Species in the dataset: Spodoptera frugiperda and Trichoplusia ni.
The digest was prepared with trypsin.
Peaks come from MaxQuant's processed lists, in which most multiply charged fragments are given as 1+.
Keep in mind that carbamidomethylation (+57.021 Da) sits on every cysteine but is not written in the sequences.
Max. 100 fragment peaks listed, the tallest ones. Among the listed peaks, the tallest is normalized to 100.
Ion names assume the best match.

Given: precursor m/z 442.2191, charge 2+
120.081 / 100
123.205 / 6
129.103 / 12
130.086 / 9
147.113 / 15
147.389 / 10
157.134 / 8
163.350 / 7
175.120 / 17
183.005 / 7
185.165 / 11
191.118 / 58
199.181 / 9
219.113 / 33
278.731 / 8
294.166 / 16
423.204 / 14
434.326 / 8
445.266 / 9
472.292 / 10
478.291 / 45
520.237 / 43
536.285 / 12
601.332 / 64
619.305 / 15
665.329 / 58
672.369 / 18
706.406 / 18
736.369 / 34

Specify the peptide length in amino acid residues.
7 residues in total.

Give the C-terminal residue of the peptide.
R (arginine).

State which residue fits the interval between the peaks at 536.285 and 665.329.
The peaks are 129.044 apart, matching glutamate (E) with residue mass 129.043.

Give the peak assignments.
120.081 is Imm-F, 175.120 is y1+, 191.118 is a2+, 219.113 is b2+, 423.204 is y3+, 472.292 is y4-CH4SO+, 536.285 is y4+, 601.332 is y5-CH4SO+, 665.329 is y5+, 672.369 is y6-CH4SO+, 736.369 is y6+

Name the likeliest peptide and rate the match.
FAEITM[Oxidation]R - 0.99

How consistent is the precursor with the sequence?
The expected m/z is 442.2207, making the error -3.7 ppm.